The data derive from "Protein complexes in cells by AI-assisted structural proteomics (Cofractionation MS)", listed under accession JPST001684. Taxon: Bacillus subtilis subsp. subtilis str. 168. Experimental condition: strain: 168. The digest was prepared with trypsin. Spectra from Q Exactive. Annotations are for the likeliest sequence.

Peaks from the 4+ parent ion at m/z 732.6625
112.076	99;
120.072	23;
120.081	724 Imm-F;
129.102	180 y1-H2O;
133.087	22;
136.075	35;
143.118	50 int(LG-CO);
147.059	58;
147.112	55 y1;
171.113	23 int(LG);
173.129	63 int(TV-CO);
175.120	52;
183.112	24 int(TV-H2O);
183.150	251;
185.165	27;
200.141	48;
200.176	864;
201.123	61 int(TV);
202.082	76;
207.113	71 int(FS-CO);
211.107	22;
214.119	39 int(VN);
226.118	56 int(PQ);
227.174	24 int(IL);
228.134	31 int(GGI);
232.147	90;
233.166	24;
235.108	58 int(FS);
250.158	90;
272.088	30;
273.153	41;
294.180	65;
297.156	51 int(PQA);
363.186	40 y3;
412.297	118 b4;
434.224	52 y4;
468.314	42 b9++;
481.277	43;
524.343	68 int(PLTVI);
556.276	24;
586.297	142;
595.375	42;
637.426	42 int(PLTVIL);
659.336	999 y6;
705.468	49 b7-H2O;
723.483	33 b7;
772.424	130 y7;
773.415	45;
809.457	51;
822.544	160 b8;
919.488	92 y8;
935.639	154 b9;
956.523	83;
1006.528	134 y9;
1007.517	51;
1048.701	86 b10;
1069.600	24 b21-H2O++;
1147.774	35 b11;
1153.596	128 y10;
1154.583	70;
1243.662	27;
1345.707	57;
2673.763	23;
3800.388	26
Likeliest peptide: KLGIPLTVILVNNDGGGIFSFLPQASEK [confident]
Chemical formula: C135H219N33O39; Theoretical neutral mass: 2926.6168 Da; Mass error: +1.4 ppm; Backbone bonds with an ion: 14 of 27; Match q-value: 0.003; Protein: 2-succinyl-5-enolpyruvyl-6-hydroxy-3-cyclohexene-1-carboxylate synthase (menD, P23970); Location: 472-499; Protein's organism: Bacillus subtilis; Precursor neutral mass: 2926.621 Da; Stretches of unproven order: K1-I4, P5-T7, N12-I18, P23-Q24, S26-E27